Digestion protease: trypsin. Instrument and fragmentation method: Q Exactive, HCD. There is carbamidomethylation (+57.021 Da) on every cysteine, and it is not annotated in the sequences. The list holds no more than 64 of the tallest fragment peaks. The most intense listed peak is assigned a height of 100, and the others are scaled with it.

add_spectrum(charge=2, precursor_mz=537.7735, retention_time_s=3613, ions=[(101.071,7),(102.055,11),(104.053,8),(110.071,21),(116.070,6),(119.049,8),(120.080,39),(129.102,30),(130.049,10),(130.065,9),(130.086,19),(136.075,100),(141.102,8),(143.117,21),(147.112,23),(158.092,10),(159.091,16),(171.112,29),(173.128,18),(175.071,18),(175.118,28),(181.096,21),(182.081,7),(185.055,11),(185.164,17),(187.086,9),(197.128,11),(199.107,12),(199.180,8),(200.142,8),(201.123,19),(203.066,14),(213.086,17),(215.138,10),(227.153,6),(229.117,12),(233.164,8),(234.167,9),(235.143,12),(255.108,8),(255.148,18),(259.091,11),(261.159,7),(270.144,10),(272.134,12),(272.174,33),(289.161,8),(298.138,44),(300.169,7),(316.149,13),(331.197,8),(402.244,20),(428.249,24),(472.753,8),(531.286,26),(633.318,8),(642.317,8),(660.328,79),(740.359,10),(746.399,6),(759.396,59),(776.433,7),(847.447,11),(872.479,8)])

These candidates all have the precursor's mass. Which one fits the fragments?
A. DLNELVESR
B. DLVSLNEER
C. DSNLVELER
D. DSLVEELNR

The peptide is DSLVEELNR (D). b and y ions matched to peaks: 2 for A, 3 for B, 3 for C and 9 for D.

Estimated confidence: 99%
Fragment annotation:
175.118  y1
289.161  y2
402.244  y3
531.286  y4
660.328  y5
759.396  y6
872.479  y7
203.066  b2
316.149  b3
158.092  y1-17
272.134  y2-17
642.317  y5-18
185.055  b2-18
298.138  b3-18
175.071  a2
102.055  immonium E